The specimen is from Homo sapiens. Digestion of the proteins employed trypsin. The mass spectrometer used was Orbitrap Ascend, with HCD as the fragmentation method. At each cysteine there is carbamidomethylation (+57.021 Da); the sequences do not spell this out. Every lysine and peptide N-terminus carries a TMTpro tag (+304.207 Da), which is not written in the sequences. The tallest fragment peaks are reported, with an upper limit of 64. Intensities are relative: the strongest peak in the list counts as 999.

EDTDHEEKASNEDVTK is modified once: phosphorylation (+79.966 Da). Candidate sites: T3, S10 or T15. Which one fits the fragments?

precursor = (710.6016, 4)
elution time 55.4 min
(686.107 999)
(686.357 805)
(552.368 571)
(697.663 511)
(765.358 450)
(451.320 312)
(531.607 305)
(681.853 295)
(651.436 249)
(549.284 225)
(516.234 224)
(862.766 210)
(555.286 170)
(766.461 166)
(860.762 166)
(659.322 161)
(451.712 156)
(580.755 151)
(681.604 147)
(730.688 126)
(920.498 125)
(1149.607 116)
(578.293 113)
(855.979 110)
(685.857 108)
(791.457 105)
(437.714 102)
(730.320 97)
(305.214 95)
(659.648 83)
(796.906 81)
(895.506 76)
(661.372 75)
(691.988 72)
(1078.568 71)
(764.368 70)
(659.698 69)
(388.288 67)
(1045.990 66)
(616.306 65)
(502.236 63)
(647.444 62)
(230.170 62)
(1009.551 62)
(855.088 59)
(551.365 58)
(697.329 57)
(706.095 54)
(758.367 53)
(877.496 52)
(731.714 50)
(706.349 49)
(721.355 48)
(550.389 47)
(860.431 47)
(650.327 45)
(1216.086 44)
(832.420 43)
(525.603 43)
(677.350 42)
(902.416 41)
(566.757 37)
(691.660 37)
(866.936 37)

With the modification at S10, the peptide reads EDTDHEEKAS(+79.97)NEDVTK. The fragment evidence, y_2 at 552.368, y_3 at 651.436 and y_4 at 766.461, agrees with S10 but not with T15. S10 fits b_6²⁺ at 516.234, b_8³⁺ at 531.607 and b_4 at 765.358; the alternative, T3, fails to.

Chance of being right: 0.99
Peak identities: 305.214 -> tag ion, 451.320 -> y_1, 451.712 -> b_5²⁺, 516.234 -> b_6²⁺, 531.607 -> b_8³⁺, 549.284 -> b_2, 552.368 -> y_2, 555.286 -> b_9³⁺, 580.755 -> b_7²⁺, 650.327 -> b_3, 651.436 -> y_3, 686.107 -> precursor-H3PO4⁴⁺, 686.357 -> precursor-H3PO4⁴⁺ 13C, 706.095 -> precursor-H2O⁴⁺, 706.349 -> precursor-NH3⁴⁺, 730.320 -> b_13³⁺, 730.688 -> y_13³⁺, 764.368 -> y_14³⁺, 765.358 -> b_4, 766.461 -> y_4, 791.457 -> y_9-H3PO4²⁺, 796.906 -> b_8²⁺, 832.420 -> b_9²⁺, 855.979 -> y_10-H3PO4²⁺, 866.936 -> b_10-H3PO4²⁺, 877.496 -> y_5-H2O, 895.506 -> y_5, 902.416 -> b_5, 920.498 -> y_11-H3PO4²⁺, 1009.551 -> y_6, 1045.990 -> b_13-H3PO4²⁺, 1078.568 -> y_7-H3PO4, 1149.607 -> y_8-H3PO4